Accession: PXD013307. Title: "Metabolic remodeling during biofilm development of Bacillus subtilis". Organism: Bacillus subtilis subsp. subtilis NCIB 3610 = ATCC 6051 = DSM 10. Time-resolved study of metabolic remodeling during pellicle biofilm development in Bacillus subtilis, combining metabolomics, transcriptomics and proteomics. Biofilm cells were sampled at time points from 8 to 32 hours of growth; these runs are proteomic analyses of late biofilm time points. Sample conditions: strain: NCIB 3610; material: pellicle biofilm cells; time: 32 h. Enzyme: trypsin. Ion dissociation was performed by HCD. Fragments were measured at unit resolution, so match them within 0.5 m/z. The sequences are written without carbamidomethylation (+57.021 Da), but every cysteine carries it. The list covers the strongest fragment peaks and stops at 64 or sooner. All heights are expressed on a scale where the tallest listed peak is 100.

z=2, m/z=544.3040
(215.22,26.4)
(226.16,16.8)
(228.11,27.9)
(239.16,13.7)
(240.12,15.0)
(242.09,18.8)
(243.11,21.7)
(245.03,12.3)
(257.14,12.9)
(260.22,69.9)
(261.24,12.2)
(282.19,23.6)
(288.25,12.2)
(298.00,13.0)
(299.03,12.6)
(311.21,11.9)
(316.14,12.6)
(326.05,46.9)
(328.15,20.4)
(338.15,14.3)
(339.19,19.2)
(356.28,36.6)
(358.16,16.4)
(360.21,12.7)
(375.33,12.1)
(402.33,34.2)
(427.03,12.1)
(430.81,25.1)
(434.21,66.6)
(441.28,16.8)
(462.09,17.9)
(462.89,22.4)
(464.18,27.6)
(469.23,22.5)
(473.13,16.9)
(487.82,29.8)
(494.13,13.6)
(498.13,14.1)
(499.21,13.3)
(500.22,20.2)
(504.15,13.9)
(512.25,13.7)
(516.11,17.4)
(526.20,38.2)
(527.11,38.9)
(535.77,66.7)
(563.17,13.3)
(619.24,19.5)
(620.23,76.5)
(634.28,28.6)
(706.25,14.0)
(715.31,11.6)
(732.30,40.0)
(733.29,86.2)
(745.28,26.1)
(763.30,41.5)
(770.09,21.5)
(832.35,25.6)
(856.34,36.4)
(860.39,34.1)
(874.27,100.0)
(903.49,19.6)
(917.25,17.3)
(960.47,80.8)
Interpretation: INKLDEDLK (tentative, 50%) / LNKLDEDLK (tentative, 50%)
I/L variants: identical fragment masses.
Fragment matches (top candidate): y2 = 260.22, y3 = 375.33, y4 = 504.15, y5 = 619.24, y6 = 732.30, y7 = 860.39, y7(2+) = 430.81, y8(2+) = 487.82, b2 = 228.11, b3 = 356.28, b4 = 469.23, y2-H2O = 242.09, y2-NH3 = 243.11, y6-NH3 = 715.31, b3-H2O = 338.15, b3-NH3 = 339.19, a3 = 328.15